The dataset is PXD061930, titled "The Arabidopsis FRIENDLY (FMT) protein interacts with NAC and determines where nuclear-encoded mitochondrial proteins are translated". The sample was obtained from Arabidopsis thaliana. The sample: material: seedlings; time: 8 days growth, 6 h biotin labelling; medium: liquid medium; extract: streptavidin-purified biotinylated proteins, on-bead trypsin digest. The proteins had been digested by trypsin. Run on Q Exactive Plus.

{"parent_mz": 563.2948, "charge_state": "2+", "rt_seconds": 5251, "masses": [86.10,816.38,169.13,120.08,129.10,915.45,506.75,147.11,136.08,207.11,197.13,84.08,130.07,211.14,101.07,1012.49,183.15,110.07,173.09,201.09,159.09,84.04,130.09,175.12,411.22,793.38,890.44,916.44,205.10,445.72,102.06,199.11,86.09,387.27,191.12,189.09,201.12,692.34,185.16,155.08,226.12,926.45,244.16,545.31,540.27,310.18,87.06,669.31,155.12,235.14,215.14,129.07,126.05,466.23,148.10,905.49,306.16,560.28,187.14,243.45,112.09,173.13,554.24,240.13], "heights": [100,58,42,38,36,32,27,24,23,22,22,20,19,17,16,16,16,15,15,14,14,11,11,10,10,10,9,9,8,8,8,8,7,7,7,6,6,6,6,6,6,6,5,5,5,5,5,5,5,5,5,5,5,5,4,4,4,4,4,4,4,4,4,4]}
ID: LPVFEETYK (confidence 99%)
Modified residues: none; Theoretical neutral mass: 1124.5754 Da; Mass error: -0.3 ppm; Explained intensity: 62%; Cleavages seen: 8 of 8; Measured neutral mass: 1124.575 Da; Order not shown by the fragments: none
Peaks accounted for: 84.04 (immonium E-18), 84.08 (immonium K-17), 86.10 (immonium L/I), 102.06 (immonium E), 120.08 (immonium F), 129.10 (y1-18), 130.09 (y1-17), 136.08 (immonium Y), 147.11 (y1), 169.13 (int(PV-28)), 183.15 (a2), 197.13 (int(PV)), 211.14 (b2), 310.18 (y2), 411.22 (y3), 506.75 (y8(2+)), 540.27 (y4), 669.31 (y5), 816.38 (y6), 915.45 (y7), 1012.49 (y8)